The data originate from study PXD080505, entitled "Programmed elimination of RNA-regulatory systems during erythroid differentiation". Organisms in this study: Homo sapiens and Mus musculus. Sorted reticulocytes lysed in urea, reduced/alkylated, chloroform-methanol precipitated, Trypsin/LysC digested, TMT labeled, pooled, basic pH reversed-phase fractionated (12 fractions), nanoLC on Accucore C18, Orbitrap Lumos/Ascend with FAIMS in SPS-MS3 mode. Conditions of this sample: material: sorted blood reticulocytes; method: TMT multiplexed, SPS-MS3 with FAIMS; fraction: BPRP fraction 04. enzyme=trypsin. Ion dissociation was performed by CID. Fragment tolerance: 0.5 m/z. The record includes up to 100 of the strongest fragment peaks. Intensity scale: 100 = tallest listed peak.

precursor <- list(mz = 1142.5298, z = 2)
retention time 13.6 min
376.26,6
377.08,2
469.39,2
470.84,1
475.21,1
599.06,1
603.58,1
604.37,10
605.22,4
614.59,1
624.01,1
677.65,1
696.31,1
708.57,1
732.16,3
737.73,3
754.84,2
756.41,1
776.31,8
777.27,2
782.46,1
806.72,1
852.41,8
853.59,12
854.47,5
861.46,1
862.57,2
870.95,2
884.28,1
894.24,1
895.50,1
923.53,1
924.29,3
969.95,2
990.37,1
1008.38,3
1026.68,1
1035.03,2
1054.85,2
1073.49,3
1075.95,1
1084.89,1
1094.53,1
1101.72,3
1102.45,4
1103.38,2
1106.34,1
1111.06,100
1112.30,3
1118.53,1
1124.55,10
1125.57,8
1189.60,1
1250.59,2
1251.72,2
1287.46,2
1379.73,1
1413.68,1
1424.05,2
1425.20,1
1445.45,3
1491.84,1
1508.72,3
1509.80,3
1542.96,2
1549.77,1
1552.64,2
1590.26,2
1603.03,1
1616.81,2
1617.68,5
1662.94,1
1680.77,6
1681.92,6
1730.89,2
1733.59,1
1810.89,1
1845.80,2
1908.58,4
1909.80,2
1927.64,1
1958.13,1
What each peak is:
mz,ion
376.26,y1 +K(tmt)
1508.72,y10
776.31,b5
604.37,y3 or b3
377.08,y1 13C
777.27,b5 13C
Peptide matches:
* (tmt)-VC(cam)DGDEENM(ox)QEQLDK(tmt)	probable, 90%
Modified residues: a TMT 6/10/11-plex tag on the N-terminus, carbamidomethylation on C2, oxidation on M9 and a TMT 6/10/11-plex tag on K15
Formula: C86[13C]8H152N22[15N]2O37S2
Mass error: +2.2 ppm
Explained intensity: 10%
Bonds covered: 2 of 14
From protein: Spectrin alpha chain, erythrocytic 1 (Spta1, P08032)
Residues: 1568-1582
Stretches of unproven order: V1-D5, E6-D14